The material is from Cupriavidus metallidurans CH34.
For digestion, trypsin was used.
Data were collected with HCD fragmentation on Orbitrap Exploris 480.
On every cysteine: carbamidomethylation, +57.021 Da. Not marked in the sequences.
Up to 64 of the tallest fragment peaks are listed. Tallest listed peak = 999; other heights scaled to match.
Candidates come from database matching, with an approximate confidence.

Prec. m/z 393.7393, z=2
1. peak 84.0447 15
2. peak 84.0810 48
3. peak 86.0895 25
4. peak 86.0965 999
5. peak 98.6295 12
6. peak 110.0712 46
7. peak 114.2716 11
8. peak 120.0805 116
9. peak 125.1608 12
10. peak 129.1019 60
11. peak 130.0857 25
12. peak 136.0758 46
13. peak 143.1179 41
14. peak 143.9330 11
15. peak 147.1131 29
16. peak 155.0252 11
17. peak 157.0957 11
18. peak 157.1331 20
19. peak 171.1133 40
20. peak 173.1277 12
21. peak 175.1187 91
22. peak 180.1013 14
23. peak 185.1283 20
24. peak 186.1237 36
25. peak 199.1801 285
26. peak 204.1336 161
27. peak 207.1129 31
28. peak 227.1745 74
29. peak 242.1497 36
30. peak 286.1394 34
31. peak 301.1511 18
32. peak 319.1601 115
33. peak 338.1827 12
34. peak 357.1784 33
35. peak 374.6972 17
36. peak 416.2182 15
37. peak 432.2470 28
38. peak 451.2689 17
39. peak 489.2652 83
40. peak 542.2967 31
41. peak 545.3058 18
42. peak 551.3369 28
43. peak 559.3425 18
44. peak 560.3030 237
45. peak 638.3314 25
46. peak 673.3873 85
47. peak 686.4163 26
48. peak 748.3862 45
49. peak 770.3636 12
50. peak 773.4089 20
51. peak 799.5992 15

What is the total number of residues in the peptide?
Length: 8 residues.

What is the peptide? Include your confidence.
ILAGLDGK
How sure: high, 99%
Runners-up: nothing close

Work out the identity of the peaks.
86.0965	imm. L/I
199.1801	a2
560.3030	y6
204.1336	y2
319.1601	y3
673.3873	y7
489.2652	y5
227.1745	b2
129.1019	y1-H2O
84.0810	imm. K-NH3
143.1179	internal-GL-CO
171.1133	internal-GL
186.1237	y2-H2O
242.1497	internal-LAG
286.1394	internal-GLD
357.1784	internal-AGLD
542.2967	y6-H2O
147.1131	y1
432.2470	y4
130.0857	y1-NH3
185.1283	internal-LA
157.1331	internal-LA-CO
301.1511	y3-H2O

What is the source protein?
NADH-quinone oxidoreductase subunit F (nuoF, Q1LPV8), residues 13 to 20.

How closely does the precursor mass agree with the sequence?
With a calculated m/z of 393.7396, the error comes to -0.8 ppm.

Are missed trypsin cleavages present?
No missed sites.